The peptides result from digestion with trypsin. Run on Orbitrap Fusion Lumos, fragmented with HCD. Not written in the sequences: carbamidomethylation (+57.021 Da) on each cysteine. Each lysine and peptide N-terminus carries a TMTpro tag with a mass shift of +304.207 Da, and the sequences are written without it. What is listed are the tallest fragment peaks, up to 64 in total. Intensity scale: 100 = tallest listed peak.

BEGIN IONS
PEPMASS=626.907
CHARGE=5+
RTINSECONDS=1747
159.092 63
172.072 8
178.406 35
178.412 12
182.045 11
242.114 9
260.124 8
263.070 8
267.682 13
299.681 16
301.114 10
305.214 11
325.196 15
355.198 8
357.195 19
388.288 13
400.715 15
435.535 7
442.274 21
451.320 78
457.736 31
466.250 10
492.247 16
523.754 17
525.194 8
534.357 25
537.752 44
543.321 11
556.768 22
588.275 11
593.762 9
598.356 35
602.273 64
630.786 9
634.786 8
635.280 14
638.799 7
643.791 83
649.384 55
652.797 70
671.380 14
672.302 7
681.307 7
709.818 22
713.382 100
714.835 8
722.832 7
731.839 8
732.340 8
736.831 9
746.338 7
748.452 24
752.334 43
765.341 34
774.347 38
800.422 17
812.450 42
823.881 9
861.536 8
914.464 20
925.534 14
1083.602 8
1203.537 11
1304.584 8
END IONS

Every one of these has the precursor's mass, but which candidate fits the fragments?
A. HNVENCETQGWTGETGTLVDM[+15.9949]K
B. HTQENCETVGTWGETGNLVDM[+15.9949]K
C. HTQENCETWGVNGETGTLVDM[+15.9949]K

Final answer: C, HTQENCETWGVNGETGTLVDM[+15.9949]K.

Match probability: 99%
Explained peaks:
mz,ion
159.092,immonium W
172.072,internal-NG
242.114,internal-TGT-H2O
260.124,internal-TGT
263.070,internal-DM[+15.9949]
267.682,y2-CH4SO(2+)
299.681,y2(2+)
301.114,internal-NGE
305.214,intact tag
325.196,y3-CH4SO(2+)
357.195,y3(2+)
400.715,b4(2+)
442.274,b1
451.320,y1
457.736,b5(2+)
534.357,y2-CH4SO
537.752,b6(2+)
543.321,b2
593.762,b7-NH3(2+)
598.356,y2
602.273,b7(2+)
643.791,b8-H2O(2+)
649.384,y3-CH4SO
652.797,b8(2+)
671.380,b3
713.382,y3
736.831,b9-H2O(2+)
748.452,y4-CH4SO
765.341,b10-H2O(2+)
774.347,b10(2+)
800.422,b4
812.450,y4
823.881,b11(2+)
861.536,y5-CH4SO
914.464,b5
925.534,y5
1083.602,y7
1203.537,b7
1304.584,b8